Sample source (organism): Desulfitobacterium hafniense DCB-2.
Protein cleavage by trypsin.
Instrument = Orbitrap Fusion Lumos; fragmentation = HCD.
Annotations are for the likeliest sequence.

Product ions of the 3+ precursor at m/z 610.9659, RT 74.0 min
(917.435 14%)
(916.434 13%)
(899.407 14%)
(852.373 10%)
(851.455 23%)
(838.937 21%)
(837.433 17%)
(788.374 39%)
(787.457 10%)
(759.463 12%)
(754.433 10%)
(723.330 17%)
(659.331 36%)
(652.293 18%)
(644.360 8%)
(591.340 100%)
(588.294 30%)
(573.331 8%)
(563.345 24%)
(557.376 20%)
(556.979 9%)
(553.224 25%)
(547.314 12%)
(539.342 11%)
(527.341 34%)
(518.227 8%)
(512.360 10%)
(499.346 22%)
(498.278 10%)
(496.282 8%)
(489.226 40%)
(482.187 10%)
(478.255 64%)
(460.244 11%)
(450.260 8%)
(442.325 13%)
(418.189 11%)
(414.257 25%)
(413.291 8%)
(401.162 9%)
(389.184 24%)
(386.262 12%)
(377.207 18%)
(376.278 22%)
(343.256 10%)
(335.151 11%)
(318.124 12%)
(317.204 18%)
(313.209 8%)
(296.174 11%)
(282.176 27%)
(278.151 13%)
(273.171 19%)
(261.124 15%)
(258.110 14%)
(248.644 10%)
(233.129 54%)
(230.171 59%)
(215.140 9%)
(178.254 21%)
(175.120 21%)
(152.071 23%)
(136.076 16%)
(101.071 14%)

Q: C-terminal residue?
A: Arginine, i.e. R.

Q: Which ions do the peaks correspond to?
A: 175.120 = y1 | 335.151 = y2 | 482.187 = y3 | 553.224 = y4 | 652.293 = y5 | 723.330 = y6 | 852.373 = y7 | 377.207 = b1 | 478.255 = b2 | 591.340 = b3 | 851.455 = b5 | 318.124 = y2-NH3 | 418.189 = y3-CH4SO | 489.226 = y4-CH4SO | 588.294 = y5-CH4SO | 659.331 = y6-CH4SO | 788.374 = y7-CH4SO | 916.434 = y8-CH4SO | 414.257 = b2-CH4SO | 460.244 = b2-H2O | 527.341 = b3-CH4SO | 573.331 = b3-H2O | 787.457 = b5-CH4SO | 450.260 = a2 | 563.345 = a3 | 389.184 = internal-PYQ | 518.227 = internal-PYQE | 101.071 = imm. Q | 136.076 = imm. Y | 230.171 = intact tag | 917.435 = y8-CH4SO 13C

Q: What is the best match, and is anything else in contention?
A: [+229.1629]-M[+15.9949]TIPYQEAVAM[+15.9949]C[+57.0215]R [99%]

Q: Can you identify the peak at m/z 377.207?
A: m/z 377.207 = b1; the first residue (M), charge 1+.

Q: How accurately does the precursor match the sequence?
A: We calculate m/z 610.9632, so the error is +4.5 ppm.